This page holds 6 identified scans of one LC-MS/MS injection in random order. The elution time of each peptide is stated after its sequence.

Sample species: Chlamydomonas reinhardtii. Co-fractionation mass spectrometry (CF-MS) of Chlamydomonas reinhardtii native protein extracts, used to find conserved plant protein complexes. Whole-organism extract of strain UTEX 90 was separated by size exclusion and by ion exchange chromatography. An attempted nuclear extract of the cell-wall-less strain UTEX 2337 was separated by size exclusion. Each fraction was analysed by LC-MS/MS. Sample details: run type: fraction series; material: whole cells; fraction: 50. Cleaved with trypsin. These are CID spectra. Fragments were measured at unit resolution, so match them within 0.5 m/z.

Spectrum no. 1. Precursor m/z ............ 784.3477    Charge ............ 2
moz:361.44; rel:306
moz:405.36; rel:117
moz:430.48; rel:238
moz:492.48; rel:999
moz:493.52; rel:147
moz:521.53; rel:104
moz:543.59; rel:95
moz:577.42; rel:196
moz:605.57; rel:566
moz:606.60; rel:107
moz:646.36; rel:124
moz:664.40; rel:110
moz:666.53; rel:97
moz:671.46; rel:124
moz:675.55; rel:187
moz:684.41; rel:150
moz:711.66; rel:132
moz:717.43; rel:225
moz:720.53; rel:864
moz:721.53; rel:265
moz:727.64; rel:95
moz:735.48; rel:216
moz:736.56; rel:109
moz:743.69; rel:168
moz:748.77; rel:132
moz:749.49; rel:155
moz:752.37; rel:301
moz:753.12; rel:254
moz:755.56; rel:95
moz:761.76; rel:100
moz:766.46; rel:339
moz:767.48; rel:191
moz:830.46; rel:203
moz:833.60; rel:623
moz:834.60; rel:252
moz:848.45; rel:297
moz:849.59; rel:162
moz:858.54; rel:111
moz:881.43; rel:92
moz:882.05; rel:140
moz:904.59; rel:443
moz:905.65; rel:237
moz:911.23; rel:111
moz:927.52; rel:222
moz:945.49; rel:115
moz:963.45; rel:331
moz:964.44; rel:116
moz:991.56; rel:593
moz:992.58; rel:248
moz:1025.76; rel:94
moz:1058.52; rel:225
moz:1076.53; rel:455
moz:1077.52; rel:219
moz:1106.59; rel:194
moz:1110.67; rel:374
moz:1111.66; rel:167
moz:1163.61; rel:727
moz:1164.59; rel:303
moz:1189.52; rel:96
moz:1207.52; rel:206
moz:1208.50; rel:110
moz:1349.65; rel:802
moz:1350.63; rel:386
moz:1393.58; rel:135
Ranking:
* AM[Oxidation]GEGDSALDIMWR [confident]
Matched peaks:
| m/z | ion |
|---|---|
| 361.44 | y2 |
| 492.48 | y3 |
| 605.57 | y4 |
| 720.53 | y5 |
| 833.60 | y6 |
| 904.59 | y7 |
| 991.56 | y8 |
| 1106.59 | y9 |
| 1163.61 | y10 |
| 1349.65 | y12 |
| 675.55 | y12^2 |
| 405.36 | b4 |
| 577.42 | b6 |
| 664.40 | b7 |
| 735.48 | b8 |
| 848.45 | b9 |
| 963.45 | b10 |
| 1076.53 | b11 |
| 1207.52 | b12 |
| 1393.58 | b13 |
| 646.36 | b7-18 |
| 717.43 | b8-18 |
| 830.46 | b9-18 |
| 945.49 | b10-18 |
| 1058.52 | b11-18 |
| 1189.52 | b12-18 |
| 493.52 | y3 13C |
| 606.60 | y4 13C |
| 721.53 | y5 13C |
| 736.56 | b8 13C |
| 834.60 | y6 13C |
| 849.59 | b9 13C |
| 905.65 | y7 13C |
| 964.44 | b10 13C |
| 992.58 | y8 13C |
| 1077.52 | b11 13C |
| 1164.59 | y10 13C |
| 1208.50 | b12 13C |
| 1350.63 | y12 13C |
tR = 51.0 min

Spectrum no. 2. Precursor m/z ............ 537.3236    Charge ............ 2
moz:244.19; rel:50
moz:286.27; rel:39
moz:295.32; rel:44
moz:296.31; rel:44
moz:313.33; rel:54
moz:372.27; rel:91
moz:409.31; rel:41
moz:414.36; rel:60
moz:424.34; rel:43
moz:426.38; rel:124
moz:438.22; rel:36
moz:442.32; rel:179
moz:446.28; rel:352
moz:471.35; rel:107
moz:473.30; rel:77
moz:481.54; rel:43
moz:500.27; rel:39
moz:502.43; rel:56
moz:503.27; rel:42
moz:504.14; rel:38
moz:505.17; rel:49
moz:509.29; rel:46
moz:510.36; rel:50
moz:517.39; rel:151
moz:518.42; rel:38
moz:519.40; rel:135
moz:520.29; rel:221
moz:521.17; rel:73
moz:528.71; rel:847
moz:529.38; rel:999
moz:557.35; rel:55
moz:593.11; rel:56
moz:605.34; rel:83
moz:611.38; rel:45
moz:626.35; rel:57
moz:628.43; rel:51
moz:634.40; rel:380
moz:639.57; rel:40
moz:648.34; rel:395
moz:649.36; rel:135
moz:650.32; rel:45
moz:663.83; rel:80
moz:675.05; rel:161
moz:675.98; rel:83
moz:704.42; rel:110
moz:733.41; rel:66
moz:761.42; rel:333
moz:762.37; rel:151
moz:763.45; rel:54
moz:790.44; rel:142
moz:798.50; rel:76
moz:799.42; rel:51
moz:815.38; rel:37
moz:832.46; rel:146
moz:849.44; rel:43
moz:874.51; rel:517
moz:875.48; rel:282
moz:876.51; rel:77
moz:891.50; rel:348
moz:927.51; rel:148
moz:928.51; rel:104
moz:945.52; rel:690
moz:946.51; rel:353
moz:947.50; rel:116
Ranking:
* KALIMAGLEK [confident]
Matched peaks:
| m/z | ion |
|---|---|
| 446.28 | y4 |
| 517.39 | y5 |
| 648.34 | y6 |
| 761.42 | y7 |
| 874.51 | y8 |
| 945.52 | y9 |
| 473.30 | y9^2 |
| 313.33 | b3 |
| 426.38 | b4 |
| 557.35 | b5 |
| 628.43 | b6 |
| 798.50 | b8 |
| 927.51 | b9 |
| 500.27 | y5-17 |
| 295.32 | b3-18 |
| 409.31 | b4-17 |
| 611.38 | b6-17 |
| 372.27 | y3-17 or y7-18^2 |
| 528.71 | precursor-18^2 |
| 518.42 | y5 13C |
| 649.36 | y6 13C |
| 762.37 | y7 13C |
| 875.48 | y8 13C |
| 946.51 | y9 13C |
tR = 27.9 min

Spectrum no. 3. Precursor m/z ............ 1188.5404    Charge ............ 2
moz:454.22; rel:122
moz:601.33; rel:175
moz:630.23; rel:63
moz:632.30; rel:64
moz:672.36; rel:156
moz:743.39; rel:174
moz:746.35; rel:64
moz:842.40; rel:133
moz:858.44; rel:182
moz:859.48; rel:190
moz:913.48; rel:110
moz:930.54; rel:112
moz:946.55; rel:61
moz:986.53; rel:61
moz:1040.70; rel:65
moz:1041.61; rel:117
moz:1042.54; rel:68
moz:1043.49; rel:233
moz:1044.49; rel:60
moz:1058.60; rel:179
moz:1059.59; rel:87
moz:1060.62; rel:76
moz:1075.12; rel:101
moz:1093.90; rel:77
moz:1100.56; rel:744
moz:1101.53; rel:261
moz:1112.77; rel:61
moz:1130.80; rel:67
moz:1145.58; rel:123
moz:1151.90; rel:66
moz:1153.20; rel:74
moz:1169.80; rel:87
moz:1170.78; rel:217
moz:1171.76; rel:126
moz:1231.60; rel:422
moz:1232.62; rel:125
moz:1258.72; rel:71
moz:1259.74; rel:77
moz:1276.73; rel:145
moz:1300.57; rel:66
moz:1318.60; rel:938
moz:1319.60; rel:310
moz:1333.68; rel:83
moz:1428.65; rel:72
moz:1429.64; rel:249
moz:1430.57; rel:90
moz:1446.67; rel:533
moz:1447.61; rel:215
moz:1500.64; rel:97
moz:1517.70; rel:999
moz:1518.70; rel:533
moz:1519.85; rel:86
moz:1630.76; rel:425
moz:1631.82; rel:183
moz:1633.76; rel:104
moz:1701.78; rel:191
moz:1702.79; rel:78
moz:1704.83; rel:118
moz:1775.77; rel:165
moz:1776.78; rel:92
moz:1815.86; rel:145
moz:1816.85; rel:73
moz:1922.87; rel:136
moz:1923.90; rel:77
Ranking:
* VQADFNALAQSMGGQDAAFC[Carbamidomethyl]FK [confident]
Matched peaks:
| m/z | ion |
|---|---|
| 454.22 | y3 |
| 601.33 | y4 |
| 672.36 | y5 |
| 743.39 | y6 |
| 858.44 | y7 |
| 986.53 | y8 |
| 1043.49 | y9 |
| 1100.56 | y10 |
| 1231.60 | y11 |
| 1318.60 | y12 |
| 1446.67 | y13 |
| 1517.70 | y14 |
| 1630.76 | y15 |
| 1701.78 | y16 |
| 1815.86 | y17 |
| 1075.12 | y20^2 |
| 746.35 | b7 |
| 859.48 | b8 |
| 930.54 | b9 |
| 1058.60 | b10 |
| 1145.58 | b11 |
| 1276.73 | b12 |
| 1333.68 | b13 |
| 1633.76 | b16 |
| 1704.83 | b17 |
| 1775.77 | b18 |
| 1922.87 | b19 |
| 1300.57 | y12-18 |
| 1428.65 | y13-18 |
| 1429.64 | y13-17 |
| 842.40 | b8-17 |
| 913.48 | b9-17 |
| 1040.70 | b10-18 |
| 1041.61 | b10-17 |
| 1258.72 | b12-18 |
| 1259.74 | b12-17 |
| 1500.64 | y14-17 or b15-18 |
| 1042.54 | b10-17 13C |
| 1044.49 | y9 13C |
| 1059.59 | b10 13C |
| 1101.53 | y10 13C |
| 1232.62 | y11 13C |
| 1319.60 | y12 13C |
| 1430.57 | y13-17 13C |
| 1447.61 | y13 13C |
| 1631.82 | y15 13C |
| 1702.79 | y16 13C |
| 1776.78 | b18 13C |
| 1816.85 | y17 13C |
| 1923.90 | b19 13C |
tR = 54.9 min

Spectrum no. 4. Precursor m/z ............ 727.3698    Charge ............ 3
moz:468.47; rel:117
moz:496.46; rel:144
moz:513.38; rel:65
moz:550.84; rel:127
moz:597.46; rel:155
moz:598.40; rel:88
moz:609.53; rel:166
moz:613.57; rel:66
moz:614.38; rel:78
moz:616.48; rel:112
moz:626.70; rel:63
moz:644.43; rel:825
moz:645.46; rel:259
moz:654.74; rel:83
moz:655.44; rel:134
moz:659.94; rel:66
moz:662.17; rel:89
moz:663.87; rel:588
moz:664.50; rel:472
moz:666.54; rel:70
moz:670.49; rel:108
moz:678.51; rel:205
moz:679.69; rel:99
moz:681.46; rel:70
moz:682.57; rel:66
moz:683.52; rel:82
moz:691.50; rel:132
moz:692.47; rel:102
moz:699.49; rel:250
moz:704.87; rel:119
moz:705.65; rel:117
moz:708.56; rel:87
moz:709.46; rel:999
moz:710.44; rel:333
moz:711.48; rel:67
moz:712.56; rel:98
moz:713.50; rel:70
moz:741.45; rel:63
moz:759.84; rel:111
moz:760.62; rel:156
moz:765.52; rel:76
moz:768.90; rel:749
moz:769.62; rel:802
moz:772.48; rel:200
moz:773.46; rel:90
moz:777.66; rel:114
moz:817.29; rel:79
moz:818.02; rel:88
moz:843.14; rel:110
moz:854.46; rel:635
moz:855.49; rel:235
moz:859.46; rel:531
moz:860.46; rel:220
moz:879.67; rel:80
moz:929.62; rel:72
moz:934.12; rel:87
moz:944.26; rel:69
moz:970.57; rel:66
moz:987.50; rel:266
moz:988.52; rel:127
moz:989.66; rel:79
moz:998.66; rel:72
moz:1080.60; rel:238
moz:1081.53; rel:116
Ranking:
* AIEC[Carbamidomethyl]GIPLPEIQSYIDSFK [confident]
Matched peaks:
| m/z | ion |
|---|---|
| 609.53 | y5 |
| 772.48 | y6 |
| 859.46 | y7 |
| 987.50 | y8 |
| 550.84 | y9^2 |
| 663.87 | y11^2 |
| 768.90 | y13^2 |
| 934.12 | y16^2 |
| 998.66 | y17^2 |
| 644.43 | b6 |
| 741.45 | b7 |
| 1080.60 | b10 |
| 597.46 | b11^2 |
| 704.87 | b13^2 |
| 843.14 | b15^2 |
| 944.26 | b17^2 |
| 970.57 | y8-17 |
| 645.46 | b6 13C |
| 773.46 | y6 13C |
| 860.46 | y7 13C |
| 988.52 | y8 13C |
| 1081.53 | b10 13C |
tR = 59.8 min

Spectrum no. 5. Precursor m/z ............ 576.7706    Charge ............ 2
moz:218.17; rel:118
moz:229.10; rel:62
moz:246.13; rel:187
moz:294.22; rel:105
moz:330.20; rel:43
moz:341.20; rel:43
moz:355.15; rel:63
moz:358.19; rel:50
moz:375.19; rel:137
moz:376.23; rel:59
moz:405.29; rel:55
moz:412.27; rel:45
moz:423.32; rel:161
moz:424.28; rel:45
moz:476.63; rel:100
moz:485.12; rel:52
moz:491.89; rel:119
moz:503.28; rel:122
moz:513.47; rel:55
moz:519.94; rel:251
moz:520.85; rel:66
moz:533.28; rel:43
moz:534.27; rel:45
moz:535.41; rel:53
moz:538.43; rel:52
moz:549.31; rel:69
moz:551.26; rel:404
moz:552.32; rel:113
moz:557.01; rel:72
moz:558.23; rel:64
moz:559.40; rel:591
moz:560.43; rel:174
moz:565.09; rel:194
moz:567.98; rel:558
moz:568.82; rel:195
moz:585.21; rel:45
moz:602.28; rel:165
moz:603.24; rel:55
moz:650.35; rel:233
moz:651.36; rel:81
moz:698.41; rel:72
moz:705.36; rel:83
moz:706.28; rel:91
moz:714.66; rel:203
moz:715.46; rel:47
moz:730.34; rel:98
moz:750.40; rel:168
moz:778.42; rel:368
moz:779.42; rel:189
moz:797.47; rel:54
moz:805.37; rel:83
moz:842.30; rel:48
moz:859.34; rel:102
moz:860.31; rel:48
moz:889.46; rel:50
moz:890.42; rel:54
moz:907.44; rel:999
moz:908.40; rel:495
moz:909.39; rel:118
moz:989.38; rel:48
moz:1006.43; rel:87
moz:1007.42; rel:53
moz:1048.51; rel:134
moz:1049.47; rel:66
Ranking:
* NMEQVQEFK [confident]
Matched peaks:
| m/z | ion |
|---|---|
| 294.22 | y2 |
| 423.32 | y3 |
| 551.26 | y4 |
| 650.35 | y5 |
| 778.42 | y6 |
| 907.44 | y7 |
| 519.94 | y8^2 |
| 246.13 | b2 |
| 375.19 | b3 |
| 503.28 | b4 |
| 602.28 | b5 |
| 730.34 | b6 |
| 859.34 | b7 |
| 1006.43 | b8 |
| 405.29 | y3-18 |
| 533.28 | y4-18 |
| 534.27 | y4-17 |
| 889.46 | y7-18 |
| 890.42 | y7-17 |
| 229.10 | b2-17 |
| 358.19 | b3-17 |
| 485.12 | b4-18 |
| 585.21 | b5-17 |
| 842.30 | b7-17 |
| 989.38 | b8-17 |
| 218.17 | a2 |
| 567.98 | precursor-18^2 |
| 424.28 | y3 13C |
| 552.32 | y4 13C |
| 603.24 | b5 13C |
| 651.36 | y5 13C |
| 779.42 | y6 13C |
| 860.31 | b7 13C |
| 908.40 | y7 13C |
| 1007.42 | b8 13C |
tR = 27.6 min

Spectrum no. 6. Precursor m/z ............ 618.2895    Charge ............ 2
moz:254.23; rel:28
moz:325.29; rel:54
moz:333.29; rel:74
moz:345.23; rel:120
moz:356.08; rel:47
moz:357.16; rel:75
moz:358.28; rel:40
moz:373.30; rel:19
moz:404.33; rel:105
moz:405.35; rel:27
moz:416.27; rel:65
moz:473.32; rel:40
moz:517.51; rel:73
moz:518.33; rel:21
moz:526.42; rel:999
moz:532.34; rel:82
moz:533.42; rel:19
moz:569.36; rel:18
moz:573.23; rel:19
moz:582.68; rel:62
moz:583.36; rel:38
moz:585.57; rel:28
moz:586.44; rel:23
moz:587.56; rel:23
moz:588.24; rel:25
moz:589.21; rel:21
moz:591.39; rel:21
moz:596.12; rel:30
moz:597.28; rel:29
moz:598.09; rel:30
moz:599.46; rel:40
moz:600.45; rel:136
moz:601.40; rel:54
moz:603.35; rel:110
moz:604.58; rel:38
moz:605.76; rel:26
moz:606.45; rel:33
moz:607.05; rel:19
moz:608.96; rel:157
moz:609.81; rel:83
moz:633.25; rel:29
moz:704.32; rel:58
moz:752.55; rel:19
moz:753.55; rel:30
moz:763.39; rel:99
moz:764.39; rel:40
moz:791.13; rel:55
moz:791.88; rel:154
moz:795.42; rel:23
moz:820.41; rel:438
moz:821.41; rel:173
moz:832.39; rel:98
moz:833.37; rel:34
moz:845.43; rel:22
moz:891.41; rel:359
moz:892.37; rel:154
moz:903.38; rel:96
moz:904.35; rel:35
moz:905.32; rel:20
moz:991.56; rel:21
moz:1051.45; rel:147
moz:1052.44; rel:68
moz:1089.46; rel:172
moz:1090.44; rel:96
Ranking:
* ALC[Carbamidomethyl]AGC[Carbamidomethyl]AQAWK [confident]
Matched peaks:
| m/z | ion |
|---|---|
| 333.29 | y2 |
| 404.33 | y3 |
| 532.34 | y4 |
| 603.35 | y5 |
| 763.39 | y6 |
| 820.41 | y7 |
| 891.41 | y8 |
| 1051.45 | y9 |
| 526.42 | y9^2 |
| 345.23 | b3 |
| 416.27 | b4 |
| 473.32 | b5 |
| 633.25 | b6 |
| 704.32 | b7 |
| 832.39 | b8 |
| 903.38 | b9 |
| 1089.46 | b10 |
| 405.35 | y3 13C |
| 533.42 | y4 13C |
| 764.39 | y6 13C |
| 821.41 | y7 13C |
| 833.37 | b8 13C |
| 892.37 | y8 13C |
| 904.35 | b9 13C |
| 1052.44 | y9 13C |
| 1090.44 | b10 13C |
tR = 29.3 min